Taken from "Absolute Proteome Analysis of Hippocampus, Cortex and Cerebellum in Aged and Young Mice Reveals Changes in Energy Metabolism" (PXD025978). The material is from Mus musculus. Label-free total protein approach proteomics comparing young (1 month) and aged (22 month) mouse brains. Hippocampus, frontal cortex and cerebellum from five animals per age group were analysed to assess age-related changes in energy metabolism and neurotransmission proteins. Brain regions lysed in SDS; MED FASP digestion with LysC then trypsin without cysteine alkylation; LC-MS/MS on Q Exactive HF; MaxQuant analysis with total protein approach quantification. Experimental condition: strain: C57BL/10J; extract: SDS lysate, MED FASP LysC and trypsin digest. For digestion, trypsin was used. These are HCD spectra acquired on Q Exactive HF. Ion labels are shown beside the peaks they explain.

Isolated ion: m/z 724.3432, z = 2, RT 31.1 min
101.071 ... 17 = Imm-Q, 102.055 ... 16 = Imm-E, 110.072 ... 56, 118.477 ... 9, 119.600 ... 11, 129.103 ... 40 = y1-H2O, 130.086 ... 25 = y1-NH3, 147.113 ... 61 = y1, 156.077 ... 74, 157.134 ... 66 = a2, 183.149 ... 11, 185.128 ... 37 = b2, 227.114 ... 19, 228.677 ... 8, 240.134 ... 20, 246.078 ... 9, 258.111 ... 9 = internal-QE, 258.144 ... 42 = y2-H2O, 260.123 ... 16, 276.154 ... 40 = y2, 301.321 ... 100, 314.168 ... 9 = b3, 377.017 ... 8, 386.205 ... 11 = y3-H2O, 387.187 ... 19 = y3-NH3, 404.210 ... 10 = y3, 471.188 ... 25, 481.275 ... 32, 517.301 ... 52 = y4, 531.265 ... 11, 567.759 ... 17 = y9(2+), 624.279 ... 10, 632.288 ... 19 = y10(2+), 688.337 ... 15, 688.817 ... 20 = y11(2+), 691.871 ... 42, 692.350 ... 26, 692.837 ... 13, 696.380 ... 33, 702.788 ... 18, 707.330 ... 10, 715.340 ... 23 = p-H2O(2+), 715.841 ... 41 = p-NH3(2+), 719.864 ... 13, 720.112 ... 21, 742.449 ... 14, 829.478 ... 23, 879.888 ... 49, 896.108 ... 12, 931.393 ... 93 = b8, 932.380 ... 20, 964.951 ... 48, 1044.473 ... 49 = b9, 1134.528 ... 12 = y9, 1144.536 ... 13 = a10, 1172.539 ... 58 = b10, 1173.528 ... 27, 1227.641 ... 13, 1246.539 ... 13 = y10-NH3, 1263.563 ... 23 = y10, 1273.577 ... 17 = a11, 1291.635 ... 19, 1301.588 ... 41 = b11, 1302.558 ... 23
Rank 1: ALENCREDLQEK, confident
Modified residues: none
Precursor mass error: -3.8 ppm
Share of listed intensity explained: 51%
Backbone bonds with an ion: 7 of 11
Source protein: Carbonyl reductase [NADPH] 3 (Cbr3, Q8K354)
Residues: 146-157
Residues the ladder does not order: N4-D8